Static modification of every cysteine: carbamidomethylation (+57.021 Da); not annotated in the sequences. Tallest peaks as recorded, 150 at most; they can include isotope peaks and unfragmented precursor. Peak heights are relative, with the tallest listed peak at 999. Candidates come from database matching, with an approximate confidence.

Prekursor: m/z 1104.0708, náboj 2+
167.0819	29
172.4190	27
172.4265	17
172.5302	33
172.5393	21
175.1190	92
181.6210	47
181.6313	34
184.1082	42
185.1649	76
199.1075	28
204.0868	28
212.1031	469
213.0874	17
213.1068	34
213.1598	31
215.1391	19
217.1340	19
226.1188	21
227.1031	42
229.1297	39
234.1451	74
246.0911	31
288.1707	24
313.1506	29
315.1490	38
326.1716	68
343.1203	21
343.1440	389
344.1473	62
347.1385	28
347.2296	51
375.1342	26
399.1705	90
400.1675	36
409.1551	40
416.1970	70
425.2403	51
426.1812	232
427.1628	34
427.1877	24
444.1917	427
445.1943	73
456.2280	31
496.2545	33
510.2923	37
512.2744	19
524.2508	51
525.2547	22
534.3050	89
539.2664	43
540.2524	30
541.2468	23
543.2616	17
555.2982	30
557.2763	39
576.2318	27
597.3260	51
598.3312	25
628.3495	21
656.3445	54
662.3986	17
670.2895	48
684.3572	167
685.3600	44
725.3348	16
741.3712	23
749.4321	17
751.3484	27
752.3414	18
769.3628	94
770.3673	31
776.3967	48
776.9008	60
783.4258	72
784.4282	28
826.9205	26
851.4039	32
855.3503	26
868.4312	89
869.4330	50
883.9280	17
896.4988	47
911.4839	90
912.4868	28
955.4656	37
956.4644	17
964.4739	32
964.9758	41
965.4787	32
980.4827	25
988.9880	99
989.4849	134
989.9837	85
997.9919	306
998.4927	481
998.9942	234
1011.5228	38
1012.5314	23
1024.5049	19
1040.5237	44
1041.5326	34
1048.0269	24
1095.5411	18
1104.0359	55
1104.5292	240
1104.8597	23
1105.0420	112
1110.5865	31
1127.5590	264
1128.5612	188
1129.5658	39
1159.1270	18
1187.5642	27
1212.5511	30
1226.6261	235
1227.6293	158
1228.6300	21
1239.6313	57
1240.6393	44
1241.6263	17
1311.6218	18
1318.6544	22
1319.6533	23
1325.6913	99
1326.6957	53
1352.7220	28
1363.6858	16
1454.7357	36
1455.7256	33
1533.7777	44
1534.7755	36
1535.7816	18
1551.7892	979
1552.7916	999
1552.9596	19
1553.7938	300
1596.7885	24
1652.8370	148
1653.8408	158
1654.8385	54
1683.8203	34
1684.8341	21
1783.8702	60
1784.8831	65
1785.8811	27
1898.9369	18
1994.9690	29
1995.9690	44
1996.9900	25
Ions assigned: {"234.1451": "y2", "347.2296": "y3", "510.2923": "y4", "597.3260": "y5", "684.3572": "y6", "783.4258": "y7", "911.4839": "y8", "1040.5237": "y9", "1127.5590": "y10", "1226.6261": "y11", "1325.6913": "y12", "1454.7357": "y13", "1551.7892": "y14", "776.3967": "y14^2", "1652.8370": "y15", "826.9205": "y15^2", "1783.8702": "y16", "1994.9690": "y18", "997.9919": "y18^2", "213.1598": "b2", "555.2982": "b5", "656.3445": "b6", "1533.7777": "y14-H2O", "883.9280": "y16-NH3^2", "988.9880": "y18-H2O^2", "989.4849": "y18-NH3^2", "964.4739": "b9-NH3", "185.1649": "a2", "628.3495": "a6", "184.1082": "int(PN-CO)", "199.1075": "int(TP)", "212.1031": "int(PN)", "227.1031": "int(PE)", "246.0911": "int(NM)", "326.1716": "int(PEV)", "343.1440": "int(PNM)", "347.1385": "int(NMT)", "425.2403": "int(PEVV)", "444.1917": "int(PNMT)", "512.2744": "int(PEVVS)", "541.2468": "int(PNMTP)", "670.2895": "int(PNMTPE)", "213.1068": "int(PN) isotope", "344.1473": "int(PNM) isotope", "445.1943": "int(PNMT) isotope", "598.3312": "y5 isotope", "685.3600": "y6 isotope", "776.9008": "y14^2 isotope", "784.4282": "y7 isotope", "912.4868": "y8 isotope", "965.4787": "b9-NH3 isotope", "989.9837": "y18-NH3^2 isotope", "998.4927": "y18^2 isotope", "998.9942": "y18^2 2nd isotope", "1041.5326": "y9 isotope", "1128.5612": "y10 isotope", "1129.5658": "y10 2nd isotope", "1227.6293": "y11 isotope", "1228.6300": "y11 2nd isotope", "1326.6957": "y12 isotope", "1534.7755": "y14-H2O isotope", "1535.7816": "y14-H2O 2nd isotope", "1552.7916": "y14 isotope", "1553.7938": "y14 2nd isotope", "1653.8408": "y15 isotope", "1654.8385": "y15 2nd isotope", "1784.8831": "y16 isotope", "1785.8811": "y16 2nd isotope", "1995.9690": "y18 isotope"}
Hits:
- LVPNMTPEVVSEQVSSYLSK 0.99
Modified residues: none
Chemical formula: C97H159N23O33S
Cleavages seen: 16 of 19
Source protein: Cytosolic non-specific dipeptidase (Cndp2, G3I692)
Taxon: Cricetulus griseus

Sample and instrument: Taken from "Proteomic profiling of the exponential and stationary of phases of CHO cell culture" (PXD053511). In terms of species, the sample is from Cricetulus griseus. Experimental condition: strain: CHO-K1GS (non-antibody producing); material: cell pellet; medium: CD FortiCHO with 4 mM L-glutamine; treatment: cycloheximide before harvest; dose: 100 µg/ml for 5 min; time: 96 h (exponential phase). The protease used was trypsin. Fragment spectra were generated by HCD and measured on Orbitrap Eclipse.